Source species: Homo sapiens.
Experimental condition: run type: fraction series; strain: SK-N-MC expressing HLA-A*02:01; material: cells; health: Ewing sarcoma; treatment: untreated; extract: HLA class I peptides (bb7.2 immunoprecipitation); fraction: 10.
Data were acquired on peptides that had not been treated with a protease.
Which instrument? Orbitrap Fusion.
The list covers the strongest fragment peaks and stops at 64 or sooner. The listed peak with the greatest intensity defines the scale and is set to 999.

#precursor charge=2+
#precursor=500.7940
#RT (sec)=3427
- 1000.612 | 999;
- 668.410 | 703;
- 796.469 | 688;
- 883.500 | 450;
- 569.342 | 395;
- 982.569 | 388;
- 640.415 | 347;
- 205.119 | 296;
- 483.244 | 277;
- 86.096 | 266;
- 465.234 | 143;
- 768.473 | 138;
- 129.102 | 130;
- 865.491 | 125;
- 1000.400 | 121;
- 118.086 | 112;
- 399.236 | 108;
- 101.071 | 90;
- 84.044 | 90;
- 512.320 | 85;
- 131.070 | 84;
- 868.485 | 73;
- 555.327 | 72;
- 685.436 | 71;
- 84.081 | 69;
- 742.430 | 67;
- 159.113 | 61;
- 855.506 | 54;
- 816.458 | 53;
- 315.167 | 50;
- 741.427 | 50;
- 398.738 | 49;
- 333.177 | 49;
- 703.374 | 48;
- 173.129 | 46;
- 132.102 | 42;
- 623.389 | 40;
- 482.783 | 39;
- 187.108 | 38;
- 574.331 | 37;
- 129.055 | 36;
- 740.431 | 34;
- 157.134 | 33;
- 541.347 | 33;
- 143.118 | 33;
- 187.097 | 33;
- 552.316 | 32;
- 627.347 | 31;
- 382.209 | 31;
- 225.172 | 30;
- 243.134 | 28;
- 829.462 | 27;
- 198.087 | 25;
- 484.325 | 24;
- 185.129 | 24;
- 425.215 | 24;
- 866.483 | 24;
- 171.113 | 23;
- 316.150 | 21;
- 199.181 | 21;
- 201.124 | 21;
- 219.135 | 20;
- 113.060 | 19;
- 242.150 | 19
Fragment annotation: 118.086 = y1 +V; 205.119 = y2 +S; 333.177 = y3 +Q; 399.236 = b3 +RLE; 512.320 = b4 +I; 569.342 = b5 +G; 668.410 = b6 +V; 796.469 = b7 +Q; 398.738 = b7 2+; 883.500 = b8 +S; 187.108 = y2-H2O; 315.167 = y3-H2O; 316.150 = y3-NH3; 382.209 = b3-NH3; 552.316 = b5-NH3; 865.491 = b8-H2O; 866.483 = b8-NH3; 484.325 = a4; 541.347 = a5; 640.415 = a6; 768.473 = a7; 855.506 = a8; 143.118 = int. IG-CO; 171.113 = int. IG; 243.134 = int. LE; 84.044 = immonium E-H2O; 86.096 = immonium L/I; 101.071 = immonium Q
Proposed peptides:
#1 RLEIGVQSV - 99%
Modifications: none
Monoisotopic mass: 999.5713 Da
Precursor mass error: +2.1 ppm
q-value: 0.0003
Protein: Elongator complex protein 3 (ELP3, Q9H9T3)
Residues: 242-250
Neutral mass: 999.573 Da
Residues the ladder does not order: R1-E3